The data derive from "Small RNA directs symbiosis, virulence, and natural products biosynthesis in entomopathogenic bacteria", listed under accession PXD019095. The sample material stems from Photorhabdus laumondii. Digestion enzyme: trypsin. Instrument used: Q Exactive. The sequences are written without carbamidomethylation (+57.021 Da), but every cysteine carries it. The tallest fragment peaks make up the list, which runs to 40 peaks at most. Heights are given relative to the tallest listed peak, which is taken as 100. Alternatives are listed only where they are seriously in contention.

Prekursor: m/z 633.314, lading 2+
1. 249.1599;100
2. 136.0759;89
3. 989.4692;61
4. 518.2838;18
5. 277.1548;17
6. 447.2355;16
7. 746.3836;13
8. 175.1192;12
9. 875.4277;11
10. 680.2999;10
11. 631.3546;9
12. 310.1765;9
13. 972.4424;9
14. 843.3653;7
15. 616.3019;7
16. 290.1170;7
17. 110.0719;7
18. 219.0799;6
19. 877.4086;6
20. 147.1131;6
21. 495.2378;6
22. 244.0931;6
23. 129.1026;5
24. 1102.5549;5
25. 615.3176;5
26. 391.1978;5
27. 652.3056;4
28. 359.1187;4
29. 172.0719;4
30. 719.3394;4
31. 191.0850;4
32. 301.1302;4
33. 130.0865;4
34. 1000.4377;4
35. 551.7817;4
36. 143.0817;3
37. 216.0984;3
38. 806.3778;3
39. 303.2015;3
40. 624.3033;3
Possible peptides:
1) YINEDIAHYK (very high)
Molecular formula: C58H84N14O18 | Calculated mass: 1264.6088 Da | Source protein: Carboxy terminal-processing peptidase (GPY51_20545, A0A6L9JP89) | Protein positions: 591-600 | Observed mass: 1264.613 Da
Marked peaks:
249.1599,a2
136.0759,imm. Y
989.4692,y8
277.1548,b2
447.2355,y3
746.3836,y6
875.4277,y7
631.3546,y5
310.1765,y2
972.4424,y8-NH3
110.0719,imm. H
147.1131,y1
495.2378,y8++
244.0931,int(NE)
129.1026,y1-H2O
1102.5549,y9
391.1978,b3
359.1187,int(NED)
301.1302,int(HY)
130.0865,y1-NH3
551.7817,y9++
216.0984,int(NE-CO)
624.3033,precursor-H2O++